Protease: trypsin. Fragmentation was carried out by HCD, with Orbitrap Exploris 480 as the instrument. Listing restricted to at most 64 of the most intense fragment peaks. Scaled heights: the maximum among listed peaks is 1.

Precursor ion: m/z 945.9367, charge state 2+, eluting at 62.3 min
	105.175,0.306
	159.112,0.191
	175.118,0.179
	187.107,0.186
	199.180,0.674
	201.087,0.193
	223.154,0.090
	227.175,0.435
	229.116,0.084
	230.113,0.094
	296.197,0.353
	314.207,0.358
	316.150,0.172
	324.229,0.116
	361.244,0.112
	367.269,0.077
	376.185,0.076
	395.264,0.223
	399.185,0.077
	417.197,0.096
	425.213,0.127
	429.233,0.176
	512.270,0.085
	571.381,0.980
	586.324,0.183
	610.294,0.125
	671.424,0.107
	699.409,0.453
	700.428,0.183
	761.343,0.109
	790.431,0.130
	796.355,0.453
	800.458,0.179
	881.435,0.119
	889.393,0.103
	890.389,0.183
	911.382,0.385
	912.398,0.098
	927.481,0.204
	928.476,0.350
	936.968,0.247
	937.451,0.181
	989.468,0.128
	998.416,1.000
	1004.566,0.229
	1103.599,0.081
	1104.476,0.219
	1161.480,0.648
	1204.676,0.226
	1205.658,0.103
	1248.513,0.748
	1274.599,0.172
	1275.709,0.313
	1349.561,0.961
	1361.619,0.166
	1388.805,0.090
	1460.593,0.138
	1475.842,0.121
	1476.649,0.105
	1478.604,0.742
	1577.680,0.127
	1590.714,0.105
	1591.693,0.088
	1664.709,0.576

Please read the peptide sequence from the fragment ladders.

The precursor is at m/z 945.9367, its charge is 2+, and its neutral mass is 1889.859 Da.

y fragments, read from the C-terminus, starting with one water and one proton (19.018):
y1 175.118: +156.100 = R
y3 425.213: +250.095 = a gap consistent with S + Y
y5 610.294: +185.081 = a gap consistent with A + N, or G + Q
y ion 796.355: +186.061 = a gap consistent with W, or A + D, or E + G
y ion 911.382: +115.027 = D
y ion 998.416: +87.034 = S
y ion 1161.480: +163.064 = Y
y ion 1248.513: +87.033 = S
y ion 1349.561: +101.048 = T
y ion 1478.604: +129.043 = E
y ion 1577.680: +99.076 = V
y ion 1664.709: +87.029 = S
Subtracting the last y ion from MH+: 226.16 = a gap consistent with L/I + L/I

Stepping through the b ions from the N-terminus, beginning from a proton (1.007):
b2 227.175: +226.168 = a gap consistent with L/I + L/I
b3 314.207: +87.032 = S

Sequence with mass gaps: [gap 226.168]SVETSYSD[gap 186.061][gap 185.081][gap 250.095]R.

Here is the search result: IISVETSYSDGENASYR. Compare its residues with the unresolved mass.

II weighs 226.168, for the gap of 226.168.
GE weighs 186.064, for the gap of 186.061.
NA weighs 185.080, for the gap of 185.081.
SY weighs 250.095, for the gap of 250.095.
Its calculated mass is 1889.864 Da, and the precursor gives 1889.859.

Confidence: 0.99
Peak assignments: y9 998.42, y12 1349.56, y11 1248.51, y13 1478.60, a2 199.18, y10 1161.48, y15 1664.71, y7 796.36, b2 227.18, y8 911.38, b3 314.21, b3-18 296.20, b4-18 395.26, int(SV-28) 159.11, int(SV) 187.11, y1 175.12, int(ISVE) 429.23, int(SVE) 316.15, y13-18 1460.59, y14 1577.68, y3 425.21, y5 610.29, y16^2+ 889.39, int(SVET) 417.20, int(VE) 229.12